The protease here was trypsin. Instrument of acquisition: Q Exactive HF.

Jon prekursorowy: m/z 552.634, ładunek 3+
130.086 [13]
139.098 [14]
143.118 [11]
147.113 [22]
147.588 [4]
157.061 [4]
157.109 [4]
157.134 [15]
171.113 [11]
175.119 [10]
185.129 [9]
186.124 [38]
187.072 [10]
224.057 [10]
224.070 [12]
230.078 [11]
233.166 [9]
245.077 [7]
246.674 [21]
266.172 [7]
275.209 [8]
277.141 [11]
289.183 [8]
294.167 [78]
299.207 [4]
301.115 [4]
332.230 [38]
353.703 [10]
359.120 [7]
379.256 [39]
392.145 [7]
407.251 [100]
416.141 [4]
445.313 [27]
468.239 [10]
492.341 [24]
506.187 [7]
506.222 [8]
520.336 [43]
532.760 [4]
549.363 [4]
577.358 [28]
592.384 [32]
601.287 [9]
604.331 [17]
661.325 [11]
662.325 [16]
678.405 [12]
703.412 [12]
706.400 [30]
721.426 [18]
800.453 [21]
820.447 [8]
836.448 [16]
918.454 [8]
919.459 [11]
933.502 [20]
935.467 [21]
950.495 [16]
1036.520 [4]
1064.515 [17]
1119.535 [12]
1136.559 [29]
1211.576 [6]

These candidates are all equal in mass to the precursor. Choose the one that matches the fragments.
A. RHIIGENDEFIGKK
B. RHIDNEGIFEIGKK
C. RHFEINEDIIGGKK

Answer A: RHIIGENDEFIGKK.

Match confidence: secure
Fragment matches: y1-NH3 (130.086), internal IG-CO (143.118), y1 (147.113), b2^2+ (147.588), internal IG (171.113), internal GK (186.124), internal GE (187.072), internal ND (230.078), internal DE (245.077), a2 (266.172), y2 (275.209), b2-NH3 (277.141), b5^2+ (289.183), b2 (294.167), internal IGK (299.207), internal GEN (301.115), y3 (332.230), b6^2+ (353.703), internal END (359.120), a3 (379.256), internal DEF (392.145), b3 (407.251), internal GEND (416.141), y4 (445.313), b8^2+ (468.239), a4 (492.341), internal NDEF (506.187), b4 (520.336), b9^2+ (532.760), a5 (549.363), b5 (577.358), y5 (592.384), a6 (678.405), y6-H2O (703.412), b6 (706.400), y6 (721.426), b7 (820.447), y7 (836.448), b8 (935.467), y8 (950.495), a9 (1036.520), b9 (1064.515), y10-NH3 (1119.535), y10 (1136.559), b10 (1211.576)